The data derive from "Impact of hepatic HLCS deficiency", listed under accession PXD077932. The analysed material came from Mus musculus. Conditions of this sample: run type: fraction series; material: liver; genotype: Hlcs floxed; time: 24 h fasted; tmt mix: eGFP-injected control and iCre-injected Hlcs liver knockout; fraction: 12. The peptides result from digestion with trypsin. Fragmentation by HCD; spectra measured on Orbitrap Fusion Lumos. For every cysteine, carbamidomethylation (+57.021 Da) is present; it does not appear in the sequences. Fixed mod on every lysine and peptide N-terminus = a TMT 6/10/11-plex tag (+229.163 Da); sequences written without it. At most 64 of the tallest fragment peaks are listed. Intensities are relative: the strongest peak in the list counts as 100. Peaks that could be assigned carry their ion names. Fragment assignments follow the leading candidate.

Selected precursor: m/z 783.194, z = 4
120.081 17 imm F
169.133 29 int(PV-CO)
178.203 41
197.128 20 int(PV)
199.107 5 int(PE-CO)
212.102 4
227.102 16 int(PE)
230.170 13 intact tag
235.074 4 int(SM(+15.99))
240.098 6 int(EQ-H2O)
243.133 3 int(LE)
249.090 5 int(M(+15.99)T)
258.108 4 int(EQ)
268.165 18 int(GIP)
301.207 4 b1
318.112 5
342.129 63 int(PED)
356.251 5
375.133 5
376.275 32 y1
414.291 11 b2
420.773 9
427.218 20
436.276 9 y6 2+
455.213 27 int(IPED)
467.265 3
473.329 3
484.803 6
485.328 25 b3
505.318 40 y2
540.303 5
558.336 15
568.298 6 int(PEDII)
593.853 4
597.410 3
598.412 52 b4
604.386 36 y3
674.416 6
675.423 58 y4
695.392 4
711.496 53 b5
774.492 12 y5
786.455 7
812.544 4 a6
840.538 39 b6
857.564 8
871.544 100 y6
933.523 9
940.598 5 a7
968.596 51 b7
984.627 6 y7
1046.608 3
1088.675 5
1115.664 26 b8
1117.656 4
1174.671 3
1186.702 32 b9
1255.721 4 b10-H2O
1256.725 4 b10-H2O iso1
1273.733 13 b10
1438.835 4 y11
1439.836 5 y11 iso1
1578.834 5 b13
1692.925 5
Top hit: AIALLEQFASM(+15.99)TGIPEDIIPVAVEK (confident, 99%)
Mods: oxidation on M11
Formula: C137[13C]8H239N29[15N]2O42S
Theoretical neutral mass: 3128.7449 Da
Bonds covered: 19 of 24
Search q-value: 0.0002
Protein: Carboxylesterase 1F (Ces1f, Q91WU0)
Location: 376-400
Organism: Mus musculus
Likely also present: EIVTNFLAGFEP, charge 2, m/z 783.42; its peaks: 786.46 b5; 933.52 b6; 1046.61 b7; 1174.67 b9